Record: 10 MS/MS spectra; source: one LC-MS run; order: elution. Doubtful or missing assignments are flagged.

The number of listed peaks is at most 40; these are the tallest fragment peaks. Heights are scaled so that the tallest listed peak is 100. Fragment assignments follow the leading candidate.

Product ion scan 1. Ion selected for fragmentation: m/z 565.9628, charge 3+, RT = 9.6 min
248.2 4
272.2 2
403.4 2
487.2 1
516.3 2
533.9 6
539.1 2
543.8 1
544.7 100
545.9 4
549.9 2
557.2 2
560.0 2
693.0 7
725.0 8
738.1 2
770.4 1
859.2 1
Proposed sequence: unknown

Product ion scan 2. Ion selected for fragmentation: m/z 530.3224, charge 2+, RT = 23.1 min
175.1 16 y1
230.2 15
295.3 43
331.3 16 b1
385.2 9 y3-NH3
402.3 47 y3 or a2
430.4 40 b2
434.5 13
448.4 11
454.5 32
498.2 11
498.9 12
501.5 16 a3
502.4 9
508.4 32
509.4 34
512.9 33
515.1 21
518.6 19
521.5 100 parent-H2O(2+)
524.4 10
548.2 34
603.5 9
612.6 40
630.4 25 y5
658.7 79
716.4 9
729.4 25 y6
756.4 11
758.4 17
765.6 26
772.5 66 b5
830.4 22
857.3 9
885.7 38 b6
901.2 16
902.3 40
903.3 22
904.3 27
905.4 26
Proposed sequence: [TMT6plex]-TVVENIR [70%]

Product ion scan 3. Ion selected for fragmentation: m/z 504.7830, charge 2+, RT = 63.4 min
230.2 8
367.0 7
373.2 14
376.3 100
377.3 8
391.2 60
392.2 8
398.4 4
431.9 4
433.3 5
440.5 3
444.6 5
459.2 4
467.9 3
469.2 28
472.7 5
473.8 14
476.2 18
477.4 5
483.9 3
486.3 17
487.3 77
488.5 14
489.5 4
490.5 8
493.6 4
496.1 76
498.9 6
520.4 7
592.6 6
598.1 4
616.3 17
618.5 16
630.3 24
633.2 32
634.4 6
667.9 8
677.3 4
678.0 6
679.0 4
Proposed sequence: not identified

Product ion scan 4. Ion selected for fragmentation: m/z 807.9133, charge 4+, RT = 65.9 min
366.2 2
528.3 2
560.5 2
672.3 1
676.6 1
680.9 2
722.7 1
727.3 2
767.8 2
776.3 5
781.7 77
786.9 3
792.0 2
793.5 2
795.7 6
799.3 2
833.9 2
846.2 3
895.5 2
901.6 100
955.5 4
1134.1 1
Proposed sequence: none found

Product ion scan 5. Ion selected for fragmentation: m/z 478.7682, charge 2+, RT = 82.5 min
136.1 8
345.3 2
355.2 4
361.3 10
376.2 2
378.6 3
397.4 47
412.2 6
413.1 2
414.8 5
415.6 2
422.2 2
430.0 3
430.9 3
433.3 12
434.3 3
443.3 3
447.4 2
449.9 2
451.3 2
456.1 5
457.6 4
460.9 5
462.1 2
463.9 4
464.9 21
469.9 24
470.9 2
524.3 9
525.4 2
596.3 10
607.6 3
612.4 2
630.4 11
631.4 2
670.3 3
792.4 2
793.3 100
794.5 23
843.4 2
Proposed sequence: not identified

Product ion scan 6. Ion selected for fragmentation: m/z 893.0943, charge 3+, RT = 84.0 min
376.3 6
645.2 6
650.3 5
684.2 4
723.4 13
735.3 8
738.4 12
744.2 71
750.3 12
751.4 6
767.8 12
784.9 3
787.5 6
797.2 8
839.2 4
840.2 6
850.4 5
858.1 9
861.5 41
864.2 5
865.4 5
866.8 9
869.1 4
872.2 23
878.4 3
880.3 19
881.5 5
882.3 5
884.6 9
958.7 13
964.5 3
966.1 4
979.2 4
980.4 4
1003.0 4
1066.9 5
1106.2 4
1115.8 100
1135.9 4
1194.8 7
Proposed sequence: no peptide assigned

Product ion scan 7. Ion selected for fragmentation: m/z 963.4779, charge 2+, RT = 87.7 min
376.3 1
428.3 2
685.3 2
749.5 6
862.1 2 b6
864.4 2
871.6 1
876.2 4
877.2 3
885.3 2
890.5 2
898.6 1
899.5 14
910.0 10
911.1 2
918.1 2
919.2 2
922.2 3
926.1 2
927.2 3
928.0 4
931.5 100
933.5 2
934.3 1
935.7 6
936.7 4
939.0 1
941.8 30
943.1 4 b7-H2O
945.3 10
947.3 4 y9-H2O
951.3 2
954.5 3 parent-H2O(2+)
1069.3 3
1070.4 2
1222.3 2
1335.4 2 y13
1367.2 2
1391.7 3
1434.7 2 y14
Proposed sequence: [TMT6plex]-M[Oxidation]DVLGTVGSC[Carbamidomethyl]GAPNFR [60%]

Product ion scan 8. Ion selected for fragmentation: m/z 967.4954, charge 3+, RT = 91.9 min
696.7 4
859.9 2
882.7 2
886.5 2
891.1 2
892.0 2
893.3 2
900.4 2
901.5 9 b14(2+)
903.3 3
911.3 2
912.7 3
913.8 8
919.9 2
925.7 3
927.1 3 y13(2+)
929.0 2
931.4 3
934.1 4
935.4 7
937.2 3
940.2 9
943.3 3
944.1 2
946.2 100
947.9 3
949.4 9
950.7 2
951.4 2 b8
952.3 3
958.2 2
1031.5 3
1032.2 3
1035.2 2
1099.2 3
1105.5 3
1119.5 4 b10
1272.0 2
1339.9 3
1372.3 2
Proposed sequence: [TMT6plex]-QGSSTSSSPAPVEK[TMT6plex]PYFPIC[Carbamidomethyl]M[Oxidation]R [90%]
PTMs: a TMT 6/10/11-plex tag on the N-terminus, a TMT 6/10/11-plex tag on K14, carbamidomethylation on C20 and oxidation on M21; Matched intensity: 8%; Bond coverage: 4 of 21; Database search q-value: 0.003; Stretches of unproven order: Q1-S8, P11-K14, P15-R22

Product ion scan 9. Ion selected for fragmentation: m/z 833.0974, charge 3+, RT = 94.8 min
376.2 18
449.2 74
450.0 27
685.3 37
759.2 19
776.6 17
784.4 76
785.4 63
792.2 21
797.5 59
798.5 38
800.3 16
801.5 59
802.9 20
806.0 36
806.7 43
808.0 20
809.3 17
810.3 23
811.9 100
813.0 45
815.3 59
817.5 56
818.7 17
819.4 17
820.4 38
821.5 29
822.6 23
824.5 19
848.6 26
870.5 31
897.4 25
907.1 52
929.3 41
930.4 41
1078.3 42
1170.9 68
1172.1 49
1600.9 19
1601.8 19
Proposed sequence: none found

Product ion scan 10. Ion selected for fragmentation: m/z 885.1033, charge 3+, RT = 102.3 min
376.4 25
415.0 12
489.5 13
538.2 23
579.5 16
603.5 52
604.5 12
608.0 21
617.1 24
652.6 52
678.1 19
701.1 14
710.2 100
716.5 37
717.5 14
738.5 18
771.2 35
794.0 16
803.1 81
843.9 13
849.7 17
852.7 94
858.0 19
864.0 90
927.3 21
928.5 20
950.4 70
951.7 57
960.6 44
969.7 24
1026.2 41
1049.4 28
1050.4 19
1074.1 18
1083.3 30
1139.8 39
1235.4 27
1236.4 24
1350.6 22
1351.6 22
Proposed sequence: no confident match

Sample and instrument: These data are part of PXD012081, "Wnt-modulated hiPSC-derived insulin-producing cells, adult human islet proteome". Origin (species): Homo sapiens. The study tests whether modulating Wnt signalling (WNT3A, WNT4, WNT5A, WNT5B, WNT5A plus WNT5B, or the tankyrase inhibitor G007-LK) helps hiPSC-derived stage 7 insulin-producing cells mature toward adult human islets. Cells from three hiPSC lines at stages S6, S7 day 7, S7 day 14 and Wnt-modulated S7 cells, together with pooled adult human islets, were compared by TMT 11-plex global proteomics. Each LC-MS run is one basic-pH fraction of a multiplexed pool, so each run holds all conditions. Sample details: run type: fraction series; material: hiPSC-derived pancreatic endocrine cells and adult pancreatic islets (mixed in TMT pool); extract: basic pH reversed-phase peptide fraction. The proteins had been digested by trypsin. Peptides were fragmented with CID and the spectra were recorded on Orbitrap Fusion. Expect fragment mass errors of up to 0.5 m/z.